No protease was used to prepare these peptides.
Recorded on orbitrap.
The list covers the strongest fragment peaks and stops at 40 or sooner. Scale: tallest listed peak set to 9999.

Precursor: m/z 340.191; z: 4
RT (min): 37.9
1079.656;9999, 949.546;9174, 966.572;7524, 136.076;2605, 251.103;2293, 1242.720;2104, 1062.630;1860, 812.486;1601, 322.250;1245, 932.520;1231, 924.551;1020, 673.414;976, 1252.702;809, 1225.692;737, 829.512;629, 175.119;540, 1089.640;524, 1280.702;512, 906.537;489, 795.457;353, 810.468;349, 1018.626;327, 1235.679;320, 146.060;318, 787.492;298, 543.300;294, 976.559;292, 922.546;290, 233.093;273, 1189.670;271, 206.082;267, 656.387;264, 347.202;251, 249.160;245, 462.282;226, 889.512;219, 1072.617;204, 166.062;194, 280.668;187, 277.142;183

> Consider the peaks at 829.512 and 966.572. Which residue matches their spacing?
Between the peaks lies a gap of 137.060, matching histidine (H), for which the residue mass is 137.059.

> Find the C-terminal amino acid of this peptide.
Arginine, i.e. R.

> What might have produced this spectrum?
DYIHRIGRTAR 99%

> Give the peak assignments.
175.12 y(1) +R, 347.20 y(3) +TA, 280.67 y(5)^2+ +GR, 673.41 y(6) +I, 829.51 y(7) +R, 966.57 y(8) +H, 1079.66 y(9) +I, 1242.72 y(10) +Y, 543.30 y(5)-NH3, 656.39 y(6)-NH3, 812.49 y(7)-NH3, 949.55 y(8)-NH3, 1062.63 y(9)-NH3, 1225.69 y(10)-NH3, 251.10 a(2), 136.08 imm Y

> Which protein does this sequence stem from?
Probable ATP-dependent RNA helicase DDX5 (DDX5, P17844), residues 424 to 434.